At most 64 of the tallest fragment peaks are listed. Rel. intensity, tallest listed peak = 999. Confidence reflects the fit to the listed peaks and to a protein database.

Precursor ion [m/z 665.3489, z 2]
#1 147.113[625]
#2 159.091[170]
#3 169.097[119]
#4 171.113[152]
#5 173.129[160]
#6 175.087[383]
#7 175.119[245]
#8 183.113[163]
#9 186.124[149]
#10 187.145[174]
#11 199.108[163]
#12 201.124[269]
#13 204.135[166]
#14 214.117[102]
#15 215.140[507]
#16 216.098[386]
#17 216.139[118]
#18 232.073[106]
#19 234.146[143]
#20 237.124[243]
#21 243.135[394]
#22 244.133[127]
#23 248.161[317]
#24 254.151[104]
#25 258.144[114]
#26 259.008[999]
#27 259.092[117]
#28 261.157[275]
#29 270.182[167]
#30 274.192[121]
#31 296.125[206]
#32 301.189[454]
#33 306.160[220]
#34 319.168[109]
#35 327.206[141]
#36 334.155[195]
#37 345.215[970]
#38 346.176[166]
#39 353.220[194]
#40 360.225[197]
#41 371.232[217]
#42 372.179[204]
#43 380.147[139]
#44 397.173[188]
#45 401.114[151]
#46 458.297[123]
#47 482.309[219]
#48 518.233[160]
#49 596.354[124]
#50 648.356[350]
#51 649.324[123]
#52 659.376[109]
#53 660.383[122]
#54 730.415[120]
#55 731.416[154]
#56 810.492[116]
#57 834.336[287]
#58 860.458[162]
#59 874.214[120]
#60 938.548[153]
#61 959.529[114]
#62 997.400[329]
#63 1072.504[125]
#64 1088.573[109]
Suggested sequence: LEEVEAN(deam)AIVGGK
Certainty: strong, 95%
Explained intensity: 20%
Backbone bonds with an ion: 8 of 12
Measured neutral mass: 1328.683 Da
Residues whose order the peaks leave open: L1-E2, V4-E5, N7-I9
Interpreted peaks:
mz,ion
147.113,y1
215.140,a2
243.135,b2
261.157,y3
372.179,b3
360.225,y4
204.135,y2
186.124,y2-H2O
244.133,y3-NH3
730.415,y8
659.376,y7

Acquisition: The sample under study is from Bombyx mori. Experimental condition: material: whole animal; time: pupa, day 3 post-pupation; stage: pupa. The peptides result from digestion with trypsin. Note that the data were acquired on Orbitrap Exploris 480 with HCD fragmentation.